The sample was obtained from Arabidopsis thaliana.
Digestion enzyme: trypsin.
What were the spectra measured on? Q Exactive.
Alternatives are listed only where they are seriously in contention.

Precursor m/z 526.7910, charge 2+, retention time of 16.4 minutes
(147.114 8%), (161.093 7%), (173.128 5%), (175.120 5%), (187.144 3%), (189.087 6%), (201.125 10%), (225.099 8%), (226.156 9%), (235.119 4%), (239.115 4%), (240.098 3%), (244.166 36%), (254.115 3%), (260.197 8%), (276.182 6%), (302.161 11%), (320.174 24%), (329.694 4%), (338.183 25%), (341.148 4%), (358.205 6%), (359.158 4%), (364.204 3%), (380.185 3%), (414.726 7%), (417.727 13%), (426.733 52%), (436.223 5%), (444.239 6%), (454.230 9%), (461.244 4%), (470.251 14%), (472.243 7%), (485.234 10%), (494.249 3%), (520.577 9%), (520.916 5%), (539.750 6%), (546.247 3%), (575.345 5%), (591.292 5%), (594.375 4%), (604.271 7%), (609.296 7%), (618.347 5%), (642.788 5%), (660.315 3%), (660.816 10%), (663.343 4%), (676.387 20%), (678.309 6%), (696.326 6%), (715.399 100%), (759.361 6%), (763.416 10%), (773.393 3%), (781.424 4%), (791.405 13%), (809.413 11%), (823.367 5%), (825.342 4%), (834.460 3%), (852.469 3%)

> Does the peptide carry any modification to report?
No, there is none to report.

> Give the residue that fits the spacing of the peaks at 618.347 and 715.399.
Observed difference: 97.052. Matching residue: proline (P). Residue mass: 97.053.

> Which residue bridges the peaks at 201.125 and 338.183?
The two peaks differ by 137.058; this matches histidine (H), residue mass 137.059.

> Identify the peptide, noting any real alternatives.
LSHPSSSLPK
Assignment confidence: very high

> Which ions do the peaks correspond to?
- y1, 147.114
- y2, 244.166
- y6, 618.347
- y7, 715.399
- y7++, 358.205
- y8, 852.469
- y8++, 426.733
- y9++, 470.251
- b2, 201.125
- b3, 338.183
- b6, 609.296
- b7, 696.326
- b8, 809.413
- y2-H2O, 226.156
- y8-H2O, 834.460
- y8-H2O++, 417.727
- y9-H2O++, 461.244
- b3-H2O, 320.174
- b6-H2O, 591.292
- b7-H2O, 678.309
- b8-H2O, 791.405
- a2, 173.128
- a8, 781.424
- int(SH), 225.099
- int(HP), 235.119
- int(PSSS), 359.158
- int(PSSSL), 472.243

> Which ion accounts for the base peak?
That's y7 at m/z 715.399, in other words the last 7 residues (PSSSLPK), charge 1+.

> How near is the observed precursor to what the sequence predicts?
The expected m/z is 526.7904, making the error +1.2 ppm.